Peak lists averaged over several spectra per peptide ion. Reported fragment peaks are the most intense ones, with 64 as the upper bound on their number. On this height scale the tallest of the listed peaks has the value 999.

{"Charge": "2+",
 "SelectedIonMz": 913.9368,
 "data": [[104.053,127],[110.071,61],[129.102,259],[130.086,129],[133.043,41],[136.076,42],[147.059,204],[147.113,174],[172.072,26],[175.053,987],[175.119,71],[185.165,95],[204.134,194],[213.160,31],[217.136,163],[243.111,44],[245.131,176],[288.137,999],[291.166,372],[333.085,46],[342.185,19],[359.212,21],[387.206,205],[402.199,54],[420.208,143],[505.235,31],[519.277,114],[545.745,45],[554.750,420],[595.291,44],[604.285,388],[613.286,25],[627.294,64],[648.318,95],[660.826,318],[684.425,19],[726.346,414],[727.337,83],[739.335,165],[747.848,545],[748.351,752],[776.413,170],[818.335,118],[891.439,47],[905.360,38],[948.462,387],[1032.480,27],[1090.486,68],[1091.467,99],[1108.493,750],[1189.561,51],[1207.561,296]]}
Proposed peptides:
1. VPYM(+15.99)LVC(+57.02)GDKEVESGK (98%)
PTMs: oxidation on M4 and carbamidomethylation on C7
Matched intensity: 48%
Bonds covered: 12 of 15
Protein match: Threonine--tRNA ligase (thrS, P0A8M3)
Residues: 590-605
Taxon: Escherichia coli
Order not fixed by the main ion series: V1-M4
Peak assignments: 104.053 -> M immonium | 129.102 -> y1-H2O | 130.086 -> y1-NH3 | 133.043 -> C(cam) immonium | 136.076 -> Y immonium | 147.113 -> y1 | 185.165 -> internal LV-CO | 204.134 -> y2 | 213.160 -> internal LV | 291.166 -> y3 | 333.085 -> internal C(+57.02)GD | 342.185 -> b3-H2O | 402.199 -> y4-H2O | 420.208 -> y4 | 519.277 -> y5 | 545.745 -> y10-H2O²⁺ | 554.750 -> y10²⁺ | 604.285 -> y11²⁺ | 648.318 -> y6 | 660.826 -> y12²⁺ | 776.413 -> y7 | 891.439 -> y8 | 948.462 -> y9 | 1090.486 -> y10-H2O | 1091.467 -> y10-NH3 | 1108.493 -> y10 | 1189.561 -> y11-H2O | 1207.561 -> y11

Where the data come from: Sample organism: Escherichia coli. Fragmentation technique: HCD.